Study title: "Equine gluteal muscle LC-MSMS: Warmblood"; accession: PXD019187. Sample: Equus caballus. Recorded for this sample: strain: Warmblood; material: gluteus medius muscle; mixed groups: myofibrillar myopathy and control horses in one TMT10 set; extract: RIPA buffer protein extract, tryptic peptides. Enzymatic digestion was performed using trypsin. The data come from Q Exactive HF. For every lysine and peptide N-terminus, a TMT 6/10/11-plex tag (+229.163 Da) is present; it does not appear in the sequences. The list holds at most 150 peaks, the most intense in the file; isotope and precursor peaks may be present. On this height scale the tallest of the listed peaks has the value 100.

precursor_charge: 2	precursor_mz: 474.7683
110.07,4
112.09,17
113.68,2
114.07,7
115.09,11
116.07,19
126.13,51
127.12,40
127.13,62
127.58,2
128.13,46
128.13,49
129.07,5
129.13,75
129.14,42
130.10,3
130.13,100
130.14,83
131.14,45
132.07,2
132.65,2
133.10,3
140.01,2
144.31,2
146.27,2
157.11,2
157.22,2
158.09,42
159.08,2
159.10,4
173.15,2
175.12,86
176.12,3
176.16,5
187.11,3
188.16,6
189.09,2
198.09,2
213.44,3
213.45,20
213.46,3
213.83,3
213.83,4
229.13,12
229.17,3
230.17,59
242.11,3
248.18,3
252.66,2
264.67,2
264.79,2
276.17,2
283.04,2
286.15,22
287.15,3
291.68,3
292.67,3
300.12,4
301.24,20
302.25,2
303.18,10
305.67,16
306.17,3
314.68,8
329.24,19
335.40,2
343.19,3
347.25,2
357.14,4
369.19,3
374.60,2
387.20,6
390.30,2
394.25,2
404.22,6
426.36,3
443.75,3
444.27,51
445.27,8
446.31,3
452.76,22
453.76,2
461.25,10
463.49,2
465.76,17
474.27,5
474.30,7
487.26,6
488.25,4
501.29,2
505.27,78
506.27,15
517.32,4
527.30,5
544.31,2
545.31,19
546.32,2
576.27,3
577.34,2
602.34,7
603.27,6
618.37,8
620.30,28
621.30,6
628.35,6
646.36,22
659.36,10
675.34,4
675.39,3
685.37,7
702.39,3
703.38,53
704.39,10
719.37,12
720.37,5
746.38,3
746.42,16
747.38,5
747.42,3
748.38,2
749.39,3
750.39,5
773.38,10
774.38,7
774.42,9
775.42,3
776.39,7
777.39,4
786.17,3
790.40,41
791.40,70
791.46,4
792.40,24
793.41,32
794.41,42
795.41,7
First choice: VDTTGAR 0.99
Modified residues: only the fixed ones
Precursor error: -2.0 ppm
Share of listed intensity explained: 69%
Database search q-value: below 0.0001
Residues the ladder does not order: none
Assigned peaks: 112.09: immonium R-NH3; 126.13: reporter; 127.12: reporter; 127.13: reporter; 128.13: reporter; 128.13: reporter; 129.07: int GA; 129.13: reporter; 129.14: reporter; 130.13: reporter; 130.14: reporter; 131.14: reporter; 157.11: y1-H2O; 158.09: y1-NH3; 159.08: int TG; 159.10: y1-NH3 M+1; 175.12: y1; 176.12: y1 M+1; 229.13: y2-NH3; 230.17: cleaved tag; 286.15: y3-NH3; 287.15: y3-NH3 M+1; 301.24: a1; 302.25: a1 M+1; 303.18: y3; 329.24: b1; 387.20: y4-NH3; 404.22: y4; 444.27: b2; 445.27: b2 M+1; 465.76: prec-H2O^2+; 487.26: y5-H2O; 488.25: y5-NH3; 505.27: y5; 506.27: y5 M+1; 517.32: a3; 527.30: b3-H2O; 545.31: b3; 546.32: b3 M+1; 603.27: y6-NH3; 618.37: a4; 620.30: y6; 621.30: y6 M+1; 628.35: b4-H2O; 646.36: b4; 675.39: a5; 685.37: b5-H2O; 703.38: b5; 704.39: b5 M+1; 746.42: a6; 747.42: a6 M+1; 774.42: b6; 775.42: b6 M+1